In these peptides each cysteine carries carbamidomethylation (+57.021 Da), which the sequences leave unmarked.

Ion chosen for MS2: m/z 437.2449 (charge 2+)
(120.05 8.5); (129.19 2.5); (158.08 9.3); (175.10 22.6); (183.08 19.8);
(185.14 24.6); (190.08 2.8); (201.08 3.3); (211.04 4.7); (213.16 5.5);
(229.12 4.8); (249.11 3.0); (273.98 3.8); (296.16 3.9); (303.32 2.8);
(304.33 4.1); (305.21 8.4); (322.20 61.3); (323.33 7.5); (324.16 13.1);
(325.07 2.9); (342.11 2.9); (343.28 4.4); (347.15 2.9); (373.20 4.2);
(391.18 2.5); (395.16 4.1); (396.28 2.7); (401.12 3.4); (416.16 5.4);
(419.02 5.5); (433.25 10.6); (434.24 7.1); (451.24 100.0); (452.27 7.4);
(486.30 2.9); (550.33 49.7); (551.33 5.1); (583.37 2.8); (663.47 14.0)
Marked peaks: y1 +R 175.10, y2 +F 322.20, y3 +E 451.24, y4 +V 550.33, y5 +L 663.47, b2 +[-17.0265]-QV 211.04, b3 +L 324.16, y1-NH3 158.08, y2-NH3 305.21, y3-H2O 433.25, a2 183.08, a3 296.16, imm. F 120.05, y3 isotope 452.27, y4 isotope 551.33
Shortlist: {"[-17.0265]-QVLVEFR": "high, 99%"}
PTMs: cyclisation to pyroglutamate on the N-terminus
Chemical formula: C41H64N10O11
Mass error: -0.4 ppm
Matched intensity: 74%
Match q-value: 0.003
Protein: 50S ribosomal protein L3 (rplC, A0ABU5LVA5)
Protein positions: 78-84
Neutral mass: 872.475 Da
Residues whose order the peaks leave open: Q1-V2

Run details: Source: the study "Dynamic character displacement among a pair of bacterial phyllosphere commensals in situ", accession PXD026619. Organisms in this study: Rhizobium sp. Leaf68 and Sphingomonas sp. Leaf257. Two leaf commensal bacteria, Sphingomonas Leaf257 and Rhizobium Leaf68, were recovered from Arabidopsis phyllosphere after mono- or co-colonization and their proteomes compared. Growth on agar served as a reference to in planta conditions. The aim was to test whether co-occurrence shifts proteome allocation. Proteins were digested with trypsin. MS/MS on Orbitrap Fusion, fragmentation by HCD. MS2 resolution: low (0.5 m/z tolerance).